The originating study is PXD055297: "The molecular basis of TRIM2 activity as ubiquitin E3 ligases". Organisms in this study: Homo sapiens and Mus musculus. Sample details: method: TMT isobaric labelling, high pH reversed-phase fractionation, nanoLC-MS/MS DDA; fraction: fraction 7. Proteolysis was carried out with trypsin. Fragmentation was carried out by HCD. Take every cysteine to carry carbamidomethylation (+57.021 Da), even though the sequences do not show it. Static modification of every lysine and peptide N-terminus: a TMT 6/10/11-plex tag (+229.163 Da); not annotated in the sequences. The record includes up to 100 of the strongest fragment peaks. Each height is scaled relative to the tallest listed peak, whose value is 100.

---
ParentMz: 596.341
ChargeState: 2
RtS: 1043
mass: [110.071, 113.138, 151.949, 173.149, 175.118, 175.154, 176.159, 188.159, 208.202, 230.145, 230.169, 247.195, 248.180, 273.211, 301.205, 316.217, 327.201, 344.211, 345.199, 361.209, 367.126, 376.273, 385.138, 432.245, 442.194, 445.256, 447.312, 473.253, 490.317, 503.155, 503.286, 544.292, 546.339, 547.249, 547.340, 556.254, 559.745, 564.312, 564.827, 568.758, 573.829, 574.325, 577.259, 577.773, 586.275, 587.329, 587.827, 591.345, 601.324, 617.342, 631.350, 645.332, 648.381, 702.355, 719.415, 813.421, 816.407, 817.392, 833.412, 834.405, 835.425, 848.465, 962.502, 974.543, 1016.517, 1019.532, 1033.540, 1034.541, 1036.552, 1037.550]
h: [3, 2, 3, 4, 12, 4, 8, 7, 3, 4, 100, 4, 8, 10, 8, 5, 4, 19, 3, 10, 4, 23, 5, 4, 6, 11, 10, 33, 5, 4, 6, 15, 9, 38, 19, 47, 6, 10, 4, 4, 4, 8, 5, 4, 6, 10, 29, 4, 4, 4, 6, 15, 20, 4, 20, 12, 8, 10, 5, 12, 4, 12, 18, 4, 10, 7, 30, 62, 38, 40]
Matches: {"NEATGNK": "99%"}
Elemental formula: C44[13C]8H88N12[15N]2O17; Calculated monoisotopic mass: 1190.6661 Da; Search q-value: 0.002; Precursor neutral mass: 1190.667 Da
Marked peaks: tag ion = 230.169 | b2 = 473.253 | precursor-17^2 = 587.827 | y1 = 376.273 | y5 = 719.415 | y4 = 648.381 | b1 = 344.211 | y3 = 547.340 | b4 = 645.332 | b3 = 544.292 | y6 = 848.465 | a2 = 445.256 | precursor-18^2 = 587.329 | b6 = 816.407 | y4-17 = 631.350 | a1 = 316.217 | y2 = 490.317 | a4 = 617.342 | b5 = 702.355